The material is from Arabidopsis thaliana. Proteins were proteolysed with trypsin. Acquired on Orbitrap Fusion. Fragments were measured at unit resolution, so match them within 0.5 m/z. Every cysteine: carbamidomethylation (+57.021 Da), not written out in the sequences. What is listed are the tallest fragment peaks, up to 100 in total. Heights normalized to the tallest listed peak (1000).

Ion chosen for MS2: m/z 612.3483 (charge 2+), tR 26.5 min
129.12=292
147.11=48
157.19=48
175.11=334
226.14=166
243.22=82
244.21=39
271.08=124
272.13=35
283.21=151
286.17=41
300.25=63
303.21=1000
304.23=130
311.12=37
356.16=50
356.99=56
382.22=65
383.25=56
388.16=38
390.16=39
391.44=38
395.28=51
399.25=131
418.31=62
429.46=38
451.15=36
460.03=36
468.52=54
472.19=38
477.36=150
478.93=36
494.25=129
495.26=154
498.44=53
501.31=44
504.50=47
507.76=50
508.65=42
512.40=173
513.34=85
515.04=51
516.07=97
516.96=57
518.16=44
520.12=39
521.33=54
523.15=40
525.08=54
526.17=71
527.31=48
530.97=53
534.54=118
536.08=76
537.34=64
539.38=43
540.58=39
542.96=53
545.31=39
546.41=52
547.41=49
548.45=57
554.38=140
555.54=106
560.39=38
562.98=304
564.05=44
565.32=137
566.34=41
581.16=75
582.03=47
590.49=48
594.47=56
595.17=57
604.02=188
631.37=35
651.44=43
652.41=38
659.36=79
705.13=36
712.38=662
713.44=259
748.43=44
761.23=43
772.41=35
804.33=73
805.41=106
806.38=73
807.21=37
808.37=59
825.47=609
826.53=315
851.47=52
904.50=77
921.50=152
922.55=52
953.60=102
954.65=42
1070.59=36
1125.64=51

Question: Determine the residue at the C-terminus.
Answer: Arginine, written R.

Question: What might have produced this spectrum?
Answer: VGNKLFFDKR
Assignment confidence: firm
Also possible: none

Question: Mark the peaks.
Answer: 303.21 y2, 712.38 y5, 825.47 y6, 175.11 y1, 826.53 y6 13C, 562.98 y9 2+, 129.12 a2, 713.44 y5 13C, 512.40 b5, 495.26 b5-NH3, 921.50 b8, 477.36 y7 2+, 565.32 y4, 399.25 b4, 494.25 b5-H2O, 271.08 b3, 534.54 y8 2+, 953.60 y7, 243.22 a3, 659.36 b6, 904.50 b8-NH3, 382.22 b4-NH3, 418.31 y3, 922.55 b8 13C, 954.65 y7 13C, 566.34 y4 13C, 286.17 y2-NH3, 631.37 a6